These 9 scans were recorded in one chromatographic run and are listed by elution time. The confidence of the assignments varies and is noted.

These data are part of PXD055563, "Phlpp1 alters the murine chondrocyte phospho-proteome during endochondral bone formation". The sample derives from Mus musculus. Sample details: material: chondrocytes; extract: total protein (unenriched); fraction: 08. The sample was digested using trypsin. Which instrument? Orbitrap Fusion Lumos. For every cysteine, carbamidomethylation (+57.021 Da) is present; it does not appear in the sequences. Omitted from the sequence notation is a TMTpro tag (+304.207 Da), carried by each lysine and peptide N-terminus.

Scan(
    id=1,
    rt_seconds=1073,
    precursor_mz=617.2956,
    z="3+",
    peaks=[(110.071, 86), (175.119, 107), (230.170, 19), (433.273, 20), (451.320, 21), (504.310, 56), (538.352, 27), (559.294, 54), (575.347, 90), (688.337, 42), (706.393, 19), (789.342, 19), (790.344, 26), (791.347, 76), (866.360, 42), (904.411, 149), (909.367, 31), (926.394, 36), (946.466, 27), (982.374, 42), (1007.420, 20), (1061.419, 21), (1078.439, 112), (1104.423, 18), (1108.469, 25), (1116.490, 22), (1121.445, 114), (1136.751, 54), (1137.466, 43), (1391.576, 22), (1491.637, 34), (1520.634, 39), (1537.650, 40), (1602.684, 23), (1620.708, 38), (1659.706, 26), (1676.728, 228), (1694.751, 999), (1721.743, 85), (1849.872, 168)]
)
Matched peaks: 175.12 -> y1 +R, 559.29 -> y4 +QQQ, 688.34 -> y5 +E, 904.41 -> y7 +SE, 433.27 -> b2 +GA, 504.31 -> b3 +A, 575.35 -> b4 +A, 946.47 -> b7 +HPD(na), 1121.45 -> y9-NH3, 1849.87 -> precursor, 110.07 -> immonium H
Best match: GAAAHPDSEEQQQR with a sodium ion in place of a proton (+21.982 Da) (unlocalised) 90%
Organism: Mus musculus
Measured neutral mass: 1848.865 Da

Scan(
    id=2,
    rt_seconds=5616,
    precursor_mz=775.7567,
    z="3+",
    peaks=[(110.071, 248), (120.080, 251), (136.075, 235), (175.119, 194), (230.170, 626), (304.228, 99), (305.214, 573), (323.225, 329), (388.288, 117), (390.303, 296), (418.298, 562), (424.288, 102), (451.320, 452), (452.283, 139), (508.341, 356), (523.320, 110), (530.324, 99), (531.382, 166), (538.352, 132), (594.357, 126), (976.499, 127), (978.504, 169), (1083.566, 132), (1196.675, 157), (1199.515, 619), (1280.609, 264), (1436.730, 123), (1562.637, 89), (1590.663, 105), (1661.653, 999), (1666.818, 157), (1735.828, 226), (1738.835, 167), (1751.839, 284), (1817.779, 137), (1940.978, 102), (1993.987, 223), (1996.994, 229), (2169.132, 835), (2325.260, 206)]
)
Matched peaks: 451.32 -> y1 +K, 538.35 -> y2 +S, 1436.73 -> y10, 1666.82 -> y12 +TE, 418.30 -> b1 +L, 531.38 -> b2 +L, 390.30 -> a1, 2325.26 -> precursor, 120.08 -> immonium F, 305.21 -> whole tag
Best match: LLQTESSEFQGLQSK and a sodium ion in place of a proton (+21.982 Da), position not fixed by the fragments 40%
Measured neutral mass: 2324.248 Da

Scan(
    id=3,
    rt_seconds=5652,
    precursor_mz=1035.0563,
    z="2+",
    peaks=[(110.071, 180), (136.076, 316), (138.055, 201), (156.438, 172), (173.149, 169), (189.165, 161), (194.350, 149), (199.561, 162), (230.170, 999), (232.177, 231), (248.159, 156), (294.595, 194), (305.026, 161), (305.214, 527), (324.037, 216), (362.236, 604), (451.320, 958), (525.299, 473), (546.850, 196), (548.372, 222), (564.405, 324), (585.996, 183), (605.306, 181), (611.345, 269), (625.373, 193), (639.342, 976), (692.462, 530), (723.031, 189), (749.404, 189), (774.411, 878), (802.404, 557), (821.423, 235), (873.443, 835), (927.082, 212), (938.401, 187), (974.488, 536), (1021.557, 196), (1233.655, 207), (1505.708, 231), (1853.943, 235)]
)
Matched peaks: 451.32 -> y1 +K, 564.41 -> y2 +L, 692.46 -> y4 +GA, 362.24 -> b1 +G, 525.30 -> b2 +Y, 639.34 -> b3 +N, 802.40 -> b4 +Y, 873.44 -> b5 +A, 974.49 -> b6 +T, 611.35 -> a3, 774.41 -> a4, 136.08 -> immonium Y, 305.21 -> whole tag
Best match: GYNYATCLEGALK via the M+1 peak 99%
Theoretical neutral mass: 2067.0956 Da
Organism: Mus musculus
Measured neutral mass: 2068.098 Da (M+1 peak)
Residues the ladder does not order: C7-E9, G10-A11

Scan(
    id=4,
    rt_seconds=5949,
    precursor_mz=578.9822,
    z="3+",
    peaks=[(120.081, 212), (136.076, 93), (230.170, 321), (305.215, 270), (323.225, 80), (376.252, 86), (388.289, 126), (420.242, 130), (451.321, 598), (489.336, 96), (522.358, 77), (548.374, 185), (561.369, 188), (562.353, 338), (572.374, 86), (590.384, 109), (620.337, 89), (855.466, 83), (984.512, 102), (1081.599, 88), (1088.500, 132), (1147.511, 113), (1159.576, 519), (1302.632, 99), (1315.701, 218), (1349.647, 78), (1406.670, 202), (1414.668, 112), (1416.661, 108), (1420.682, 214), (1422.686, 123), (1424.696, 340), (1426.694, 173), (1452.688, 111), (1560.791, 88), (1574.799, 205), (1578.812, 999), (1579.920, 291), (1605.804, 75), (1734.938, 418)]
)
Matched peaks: 451.32 -> y1 +K, 548.37 -> y2 +P, 1081.60 -> y6, 1315.70 -> y8 +SF, 420.24 -> b1 +D, 1088.50 -> b6, 1734.94 -> precursor, 120.08 -> immonium F, 305.22 -> whole tag
Best match: DSFPWEVPK plus a sodium ion in place of a proton (+21.982 Da), site not determined 90%
Organism: Mus musculus
Measured neutral mass: 1733.925 Da

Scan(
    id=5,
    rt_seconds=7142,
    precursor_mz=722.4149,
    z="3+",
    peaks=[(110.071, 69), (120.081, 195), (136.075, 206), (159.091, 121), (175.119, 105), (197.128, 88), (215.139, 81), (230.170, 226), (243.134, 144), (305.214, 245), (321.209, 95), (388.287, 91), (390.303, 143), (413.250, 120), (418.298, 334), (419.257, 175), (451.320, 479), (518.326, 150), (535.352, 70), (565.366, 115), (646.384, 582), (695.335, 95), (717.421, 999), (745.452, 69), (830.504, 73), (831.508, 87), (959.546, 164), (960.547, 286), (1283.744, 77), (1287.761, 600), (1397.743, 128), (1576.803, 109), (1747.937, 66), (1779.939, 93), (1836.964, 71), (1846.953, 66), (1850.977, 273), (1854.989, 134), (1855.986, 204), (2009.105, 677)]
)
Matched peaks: none
Best match: none found
Measured neutral mass: 2164.223 Da

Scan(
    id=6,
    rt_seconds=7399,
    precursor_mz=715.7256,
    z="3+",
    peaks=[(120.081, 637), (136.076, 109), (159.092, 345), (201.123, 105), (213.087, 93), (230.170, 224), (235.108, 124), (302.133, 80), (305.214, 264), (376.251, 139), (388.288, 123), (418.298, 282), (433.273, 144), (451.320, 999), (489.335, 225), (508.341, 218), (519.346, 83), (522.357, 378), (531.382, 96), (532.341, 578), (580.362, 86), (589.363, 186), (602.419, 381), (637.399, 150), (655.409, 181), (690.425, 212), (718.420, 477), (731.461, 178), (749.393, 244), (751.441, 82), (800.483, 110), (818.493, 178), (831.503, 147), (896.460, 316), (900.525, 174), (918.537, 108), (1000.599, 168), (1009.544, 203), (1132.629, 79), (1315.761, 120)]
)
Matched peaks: 451.32 -> y1 +K, 637.40 -> y2 +W, 751.44 -> y3 +N, 418.30 -> b1 +L, 532.34 -> b2 +N, 718.42 -> b3 +W, 831.50 -> b4 +L, 918.54 -> b5 +S, 1132.63 -> b7 +VD, 900.53 -> b5-H2O, 690.43 -> a3, 201.12 -> int LS, 302.13 -> int SVD, 120.08 -> immonium F, 159.09 -> immonium W, 305.21 -> whole tag
Best match: LNWLSVDFN(deam)NWK 95%
Theoretical neutral mass: 2144.1552 Da
Error: -0.1 ppm
Organism: Mus musculus
Measured neutral mass: 2144.155 Da
Residues the ladder does not order: V6-D7, F8-N9

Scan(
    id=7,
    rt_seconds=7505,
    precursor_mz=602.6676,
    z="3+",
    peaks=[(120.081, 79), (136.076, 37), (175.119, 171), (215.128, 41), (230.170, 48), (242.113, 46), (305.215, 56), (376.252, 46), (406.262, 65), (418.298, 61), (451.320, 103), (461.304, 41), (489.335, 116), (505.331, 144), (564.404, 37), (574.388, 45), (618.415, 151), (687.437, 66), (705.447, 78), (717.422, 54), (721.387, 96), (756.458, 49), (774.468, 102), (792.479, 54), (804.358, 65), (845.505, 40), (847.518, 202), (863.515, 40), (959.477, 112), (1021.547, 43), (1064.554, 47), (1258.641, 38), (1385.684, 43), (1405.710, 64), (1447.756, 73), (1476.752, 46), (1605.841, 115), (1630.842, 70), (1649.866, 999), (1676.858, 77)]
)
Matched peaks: 175.12 -> y1 +R, 847.52 -> y6, 461.30 -> b2 +VG, 959.48 -> b6, 1258.64 -> b8 +WI, 1405.71 -> b9 +F, 1064.55 -> y8-NH3, 1385.68 -> y11-NH3, 120.08 -> immonium F, 136.08 -> immonium Y, 305.22 -> whole tag
Best match: VGYTPDWIFLLR with a sodium ion in place of a proton (+21.982 Da); the site is not settled 40%
Measured neutral mass: 1804.981 Da

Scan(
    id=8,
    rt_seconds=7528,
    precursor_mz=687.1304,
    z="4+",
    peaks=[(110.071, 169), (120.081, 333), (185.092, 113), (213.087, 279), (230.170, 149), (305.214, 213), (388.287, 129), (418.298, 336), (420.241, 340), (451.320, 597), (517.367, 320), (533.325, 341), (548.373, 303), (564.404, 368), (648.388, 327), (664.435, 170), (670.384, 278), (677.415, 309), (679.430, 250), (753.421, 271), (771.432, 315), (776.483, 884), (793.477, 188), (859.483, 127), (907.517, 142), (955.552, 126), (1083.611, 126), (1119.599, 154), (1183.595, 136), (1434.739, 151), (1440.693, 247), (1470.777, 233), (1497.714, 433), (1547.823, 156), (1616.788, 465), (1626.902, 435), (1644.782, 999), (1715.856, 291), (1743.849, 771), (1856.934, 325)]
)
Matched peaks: 451.32 -> y1 +K, 564.40 -> y2 +L, 679.43 -> y3 +D, 776.48 -> y4 +P, 1626.90 -> y12, 418.30 -> b1 +I, 517.37 -> b2 +V, 664.44 -> b3 +F, 793.48 -> b4 +E, 907.52 -> b5 +N, 1119.60 -> b7 +PD, 1440.69 -> b10 +PSD(na), 1497.71 -> b11 +G, 1644.78 -> b12 +F, 1743.85 -> b13 +V, 1856.93 -> b14 +L, 1616.79 -> a12, 1715.86 -> a13, 185.09 -> int PS, 213.09 -> int PD, 120.08 -> immonium F, 305.21 -> whole tag
Best match: IVFENPDPSDGFVLIPDLK with a sodium ion in place of a proton (+21.982 Da) (unlocalised) 90%
Organism: Mus musculus
Measured neutral mass: 2744.492 Da

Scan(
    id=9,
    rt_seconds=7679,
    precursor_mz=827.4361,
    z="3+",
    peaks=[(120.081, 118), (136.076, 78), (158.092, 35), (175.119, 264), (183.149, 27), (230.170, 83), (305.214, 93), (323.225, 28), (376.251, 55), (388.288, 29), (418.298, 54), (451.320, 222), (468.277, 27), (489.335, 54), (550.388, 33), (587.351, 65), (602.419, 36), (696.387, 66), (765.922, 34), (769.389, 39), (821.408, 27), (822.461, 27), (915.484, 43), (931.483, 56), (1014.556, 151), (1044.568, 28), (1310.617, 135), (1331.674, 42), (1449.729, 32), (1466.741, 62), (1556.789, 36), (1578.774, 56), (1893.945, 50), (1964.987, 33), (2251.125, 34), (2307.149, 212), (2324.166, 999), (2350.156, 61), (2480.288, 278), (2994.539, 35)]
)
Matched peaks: 175.12 -> y1 +R, 587.35 -> y5, 915.48 -> y9, 1014.56 -> y10 +V, 1449.73 -> y14, 1578.77 -> y15 +E, 376.25 -> b1 +A, 489.34 -> b2 +L, 602.42 -> b3 +I, 1466.74 -> b11, 1893.95 -> b16, 1964.99 -> b17 +A, 158.09 -> y1-NH3, 2480.29 -> precursor, 305.21 -> whole tag
Best match: ALINADELANDVAGAEALLDR and a sodium ion in place of a proton (+21.982 Da), position not fixed by the fragments 90%
Organism: Mus musculus
Measured neutral mass: 2479.286 Da